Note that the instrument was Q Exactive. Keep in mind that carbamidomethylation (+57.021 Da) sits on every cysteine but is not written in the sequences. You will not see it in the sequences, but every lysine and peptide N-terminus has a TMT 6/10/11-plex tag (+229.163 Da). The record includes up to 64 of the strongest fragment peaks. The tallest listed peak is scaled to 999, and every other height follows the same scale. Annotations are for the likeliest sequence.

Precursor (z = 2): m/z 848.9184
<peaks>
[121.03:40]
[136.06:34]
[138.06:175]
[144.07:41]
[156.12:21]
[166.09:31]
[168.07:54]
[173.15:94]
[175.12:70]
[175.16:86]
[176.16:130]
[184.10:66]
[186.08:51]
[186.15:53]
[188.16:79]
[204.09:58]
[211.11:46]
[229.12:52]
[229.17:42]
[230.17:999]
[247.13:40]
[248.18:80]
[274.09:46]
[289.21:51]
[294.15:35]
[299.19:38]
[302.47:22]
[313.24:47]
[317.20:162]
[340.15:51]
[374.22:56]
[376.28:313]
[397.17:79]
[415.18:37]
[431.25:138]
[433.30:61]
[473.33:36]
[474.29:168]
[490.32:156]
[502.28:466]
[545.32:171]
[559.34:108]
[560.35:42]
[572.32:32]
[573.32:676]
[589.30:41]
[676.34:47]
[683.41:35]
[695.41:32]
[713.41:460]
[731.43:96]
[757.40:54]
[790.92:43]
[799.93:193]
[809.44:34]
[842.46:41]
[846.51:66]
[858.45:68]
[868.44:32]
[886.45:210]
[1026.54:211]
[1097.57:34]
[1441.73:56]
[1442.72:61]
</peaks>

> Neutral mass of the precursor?
1695.822 Da, where the mass equals 2 times (m/z − 1.00728).

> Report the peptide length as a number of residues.
A total of 14 residues.

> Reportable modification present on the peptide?
Yes. Present: phosphorylation on S11.

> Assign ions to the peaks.
230.17 -> tag ion, 289.21 -> a1, 317.20 -> b1, 374.22 -> b2, 376.28 -> y1, 431.25 -> b3, 433.30 -> y2, 474.29 -> a4, 490.32 -> y3, 502.28 -> b4, 545.32 -> a5, 559.34 -> y4-H3PO4, 573.32 -> b5, 713.41 -> y6-H3PO4, 757.40 -> b7, 799.93 -> precursor-H3PO4^2+, 842.46 -> y7-H3PO4, 858.45 -> a8, 868.44 -> b8-H2O, 886.45 -> b8, 1026.54 -> y9-H3PO4, 1097.57 -> y10-H3PO4

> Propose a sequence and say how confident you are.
{"SGGAAPSEPGS(+79.97)GGK": "very high, 99%"}

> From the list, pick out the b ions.
b1, b2, b3, b4, b5, b7 and b8.

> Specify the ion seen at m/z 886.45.
The signal at m/z 886.45 corresponds to b8, namely the first 8 residues (SGGAAPSE), charge 1+.